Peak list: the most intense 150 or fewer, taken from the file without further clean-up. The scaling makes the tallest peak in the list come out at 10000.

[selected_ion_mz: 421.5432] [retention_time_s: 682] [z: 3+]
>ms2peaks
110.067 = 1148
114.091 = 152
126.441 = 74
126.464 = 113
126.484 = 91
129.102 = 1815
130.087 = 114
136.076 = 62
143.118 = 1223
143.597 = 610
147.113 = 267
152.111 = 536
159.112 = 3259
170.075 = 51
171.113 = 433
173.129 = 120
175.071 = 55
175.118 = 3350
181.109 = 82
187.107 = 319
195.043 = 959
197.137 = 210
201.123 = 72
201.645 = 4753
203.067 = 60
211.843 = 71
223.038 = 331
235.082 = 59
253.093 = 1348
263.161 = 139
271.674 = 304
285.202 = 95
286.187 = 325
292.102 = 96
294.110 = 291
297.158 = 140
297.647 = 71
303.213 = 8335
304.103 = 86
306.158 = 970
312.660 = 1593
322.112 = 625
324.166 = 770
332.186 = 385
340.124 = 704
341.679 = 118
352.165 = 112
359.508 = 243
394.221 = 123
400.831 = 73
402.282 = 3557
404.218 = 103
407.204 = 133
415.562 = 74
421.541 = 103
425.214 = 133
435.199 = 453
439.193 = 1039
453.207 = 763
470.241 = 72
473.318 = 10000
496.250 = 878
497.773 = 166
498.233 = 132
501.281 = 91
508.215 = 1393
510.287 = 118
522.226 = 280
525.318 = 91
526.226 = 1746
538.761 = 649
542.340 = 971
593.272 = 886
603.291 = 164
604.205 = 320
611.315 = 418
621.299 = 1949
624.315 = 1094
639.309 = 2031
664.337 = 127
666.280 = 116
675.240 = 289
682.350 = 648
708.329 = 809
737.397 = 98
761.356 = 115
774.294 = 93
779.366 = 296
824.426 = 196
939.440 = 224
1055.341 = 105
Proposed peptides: {"SVHDSLC(+47.98)AVKR": "probable"}
Molecular formula: C50H87N17O19S
Precursor mass error: -0.6 ppm
Intensity explained: 80%
Protein: T-complex protein 1 subunit alpha (SMACR_01159, A0A8S8ZE46)
Location: 391-401
Species: Sordaria macrospora
Observed mass: 1261.608 Da
Order not fixed by the main ion series: S1-V2
What each peak is: {"143.118": "int AV-CO", "143.597": "y2-NH3++", "152.111": "y2++", "159.112": "a2", "171.113": "int AV", "173.129": "int SL-CO", "175.071": "int DS-CO", "175.118": "y1", "187.107": "b2", "195.043": "int C(+47.98)A-CO", "201.123": "int SL", "201.645": "y3++", "203.067": "int DS", "223.038": "int C(+47.98)A", "253.093": "int HD", "285.202": "y2-H2O", "286.187": "y2-NH3", "303.213": "y2", "306.158": "b3-H2O", "312.660": "y5++", "322.112": "int HDS-H2O", "324.166": "b3", "340.124": "int HDS", "359.508": "y9+++", "402.282": "y3", "421.541": "p+++", "439.193": "b4", "453.207": "int HDSL", "473.318": "y4", "498.233": "a5", "508.215": "b5-H2O", "526.226": "b5", "538.761": "y9++", "611.315": "a6", "621.299": "b6-H2O", "624.315": "y5", "639.309": "b6", "737.397": "y6", "824.426": "y7"}

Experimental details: Organism of origin: Sordaria macrospora. Recorded for this sample: strain: R19027 (wild type); genotype: wild type; genome: PRJNA391581; material: mycelium; time: 7 days; medium: BMM liquid medium; method: trypsin digestion, pH 8. Peptides were produced with trypsin as the protease.